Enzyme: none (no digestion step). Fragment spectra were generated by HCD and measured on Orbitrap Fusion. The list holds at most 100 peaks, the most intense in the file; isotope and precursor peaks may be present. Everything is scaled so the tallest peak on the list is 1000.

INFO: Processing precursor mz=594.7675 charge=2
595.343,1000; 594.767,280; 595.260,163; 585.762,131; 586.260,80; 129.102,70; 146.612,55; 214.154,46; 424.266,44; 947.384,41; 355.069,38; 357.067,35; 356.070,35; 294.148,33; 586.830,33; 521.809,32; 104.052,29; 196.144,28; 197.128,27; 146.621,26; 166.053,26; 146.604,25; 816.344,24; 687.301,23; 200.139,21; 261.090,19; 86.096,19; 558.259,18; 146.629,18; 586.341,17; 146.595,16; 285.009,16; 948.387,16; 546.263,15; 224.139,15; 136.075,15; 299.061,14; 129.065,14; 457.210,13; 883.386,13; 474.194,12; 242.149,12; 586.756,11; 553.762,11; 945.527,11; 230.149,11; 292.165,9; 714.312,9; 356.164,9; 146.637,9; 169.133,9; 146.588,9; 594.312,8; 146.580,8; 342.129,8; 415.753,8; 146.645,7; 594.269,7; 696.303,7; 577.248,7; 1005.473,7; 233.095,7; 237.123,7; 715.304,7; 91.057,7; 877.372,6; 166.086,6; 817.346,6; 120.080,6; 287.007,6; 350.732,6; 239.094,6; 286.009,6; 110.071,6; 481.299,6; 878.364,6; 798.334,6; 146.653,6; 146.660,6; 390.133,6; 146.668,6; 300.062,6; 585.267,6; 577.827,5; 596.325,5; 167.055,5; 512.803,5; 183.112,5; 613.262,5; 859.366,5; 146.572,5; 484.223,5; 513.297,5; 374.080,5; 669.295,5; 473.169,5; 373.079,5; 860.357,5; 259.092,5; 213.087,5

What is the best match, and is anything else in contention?
1) QIMEETYKM[Oxidation] | confident, 99%

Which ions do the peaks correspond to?
y1+ = 166.053, y2+ = 294.148, y3+ = 457.210, y4+ = 558.259, y5+ = 687.301, y6+ = 816.344, y7+ = 947.384, y7++ = 474.194, b2+ = 242.149, y2-CH4SO+ = 230.149, y5-H2O+ = 669.295, y6-H2O+ = 798.334, y7-CH4SO+ = 883.386, b2-H2O+ = 224.139, b3-NH3+ = 356.164, b4-H2O+ = 484.223, b5-H2O+ = 613.262, b6-H2O+ = 714.312, b7-H2O+ = 877.372, b7-NH3+ = 878.364, b8-H2O+ = 1005.473, a2+ = 214.154, parent-H2O++ = 585.762, parent++ = 594.767, internal MEE = 390.133, L/I immonium = 86.096, M immonium = 104.052, Y immonium = 136.075, y1+ M+1 = 167.055, parent-H2O++ M+1 = 586.260, y6+ M+1 = 817.346, y7+ M+1 = 948.387

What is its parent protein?
Integrator complex subunit 4 (INTS4, Q96HW7), residues 699 to 707.